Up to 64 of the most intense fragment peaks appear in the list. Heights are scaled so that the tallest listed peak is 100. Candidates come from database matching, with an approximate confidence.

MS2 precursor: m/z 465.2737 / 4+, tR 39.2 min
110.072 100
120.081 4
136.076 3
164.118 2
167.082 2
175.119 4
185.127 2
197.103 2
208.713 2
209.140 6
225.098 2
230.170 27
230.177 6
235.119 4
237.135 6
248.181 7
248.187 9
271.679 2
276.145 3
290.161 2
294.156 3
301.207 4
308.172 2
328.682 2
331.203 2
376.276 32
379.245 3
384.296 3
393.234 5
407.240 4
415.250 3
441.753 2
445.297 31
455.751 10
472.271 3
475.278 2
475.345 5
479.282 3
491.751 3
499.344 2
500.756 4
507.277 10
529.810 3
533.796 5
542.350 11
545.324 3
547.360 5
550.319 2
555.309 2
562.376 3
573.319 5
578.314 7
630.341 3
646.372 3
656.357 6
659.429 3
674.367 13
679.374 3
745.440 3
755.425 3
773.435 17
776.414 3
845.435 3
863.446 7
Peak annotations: y1 = 376.276, y2 = 445.297, y3 = 542.350, y3++ = 271.679, b1 = 301.207, b2 = 415.250, b3 = 472.271, b4 = 573.319, b5 = 674.367, b6 = 773.435, b7++ = 455.751, b9++ = 533.796, y4-H2O++ = 331.203, b4-H2O = 555.309, b5-H2O = 656.357, b6-H2O = 755.425, a4 = 545.324, a5 = 646.372, a6 = 745.440, internal PS[-18.0106] = 167.082, internal VH-CO = 209.140, internal HP = 235.119, internal VH = 237.135, internal HVG = 294.156, internal GIH = 308.172, internal HVGI = 407.240, imm. H = 110.072, intact tag = 230.170
Peptide call: [+229.1629]-ANGTTVHVGIHPS[-18.0106]K[+229.1629] (prob. 90%)
Explained intensity: 70%
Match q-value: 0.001

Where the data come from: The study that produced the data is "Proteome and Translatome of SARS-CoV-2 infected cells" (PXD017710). Material from Homo sapiens was analysed. The sample: run type: fraction series; material: cells; fraction: 8. The proteins were cleaved with trypsin. Acquired on Q Exactive HF with HCD.